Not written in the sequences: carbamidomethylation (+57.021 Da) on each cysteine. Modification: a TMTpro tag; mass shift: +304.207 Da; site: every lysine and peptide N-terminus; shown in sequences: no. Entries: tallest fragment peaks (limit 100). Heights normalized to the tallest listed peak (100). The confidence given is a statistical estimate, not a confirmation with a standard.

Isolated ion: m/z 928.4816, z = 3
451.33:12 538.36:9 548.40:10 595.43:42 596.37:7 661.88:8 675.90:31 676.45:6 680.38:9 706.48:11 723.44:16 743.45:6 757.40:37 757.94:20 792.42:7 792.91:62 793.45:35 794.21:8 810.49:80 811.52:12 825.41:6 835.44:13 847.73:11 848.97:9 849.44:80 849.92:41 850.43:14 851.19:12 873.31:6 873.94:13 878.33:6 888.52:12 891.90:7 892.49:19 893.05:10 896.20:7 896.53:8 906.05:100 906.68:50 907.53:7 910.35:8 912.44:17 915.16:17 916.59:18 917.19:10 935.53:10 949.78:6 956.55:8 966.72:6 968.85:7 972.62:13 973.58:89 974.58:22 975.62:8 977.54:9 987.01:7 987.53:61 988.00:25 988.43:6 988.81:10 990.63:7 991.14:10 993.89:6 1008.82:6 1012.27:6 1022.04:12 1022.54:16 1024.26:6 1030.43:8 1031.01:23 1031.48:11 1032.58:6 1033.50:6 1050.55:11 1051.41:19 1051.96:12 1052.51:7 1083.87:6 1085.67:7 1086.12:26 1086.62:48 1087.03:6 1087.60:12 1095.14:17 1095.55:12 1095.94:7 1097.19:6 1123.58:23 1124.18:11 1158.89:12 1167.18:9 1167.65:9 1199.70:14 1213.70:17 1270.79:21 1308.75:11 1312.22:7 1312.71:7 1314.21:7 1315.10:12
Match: SVVETDYDHYALLYSQGSK [99%]
Calculated mass: 2782.4311 Da | Precursor mass error: -2.9 ppm | Explained intensity: 53% | Bond coverage: 12 of 18 | Observed mass: 2782.423 Da
What each peak is:
| m/z | ion |
|---|---|
| 451.33 | y1 |
| 538.36 | y2 |
| 595.43 | y3 |
| 596.37 | y3 13C |
| 675.90 | b9 2+ |
| 706.48 | y4-NH3 |
| 723.44 | y4 |
| 757.40 | b10 2+ |
| 792.91 | b11 2+ |
| 810.49 | y5 |
| 811.52 | y5 13C |
| 849.44 | b12 2+ |
| 906.05 | b13 2+ |
| 935.53 | b6 |
| 956.55 | y6-NH3 |
| 973.58 | y6 |
| 974.58 | y6 13C |
| 987.53 | b14 2+ |
| 1022.04 | b15-H2O 2+ |
| 1031.01 | b15 2+ |
| 1086.12 | b16-H2O 2+ |
| 1086.62 | y7 |
| 1095.14 | b16 2+ |
| 1123.58 | b17 2+ |
| 1167.18 | b18 2+ |
| 1199.70 | y8 |
| 1213.70 | b8 |
| 1270.79 | y9 |

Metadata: Sample origin: Macaca mulatta. Experimental condition: run type: fraction series; material: seminal fluid; mixed conditions: pre-THC, moderate THC, heavy THC and post-discontinuation samples plus pooled reference. Digestion was done with trypsin. The spectra were recorded on Orbitrap Fusion. Fragment masses are of low resolution, good to about 0.5 m/z.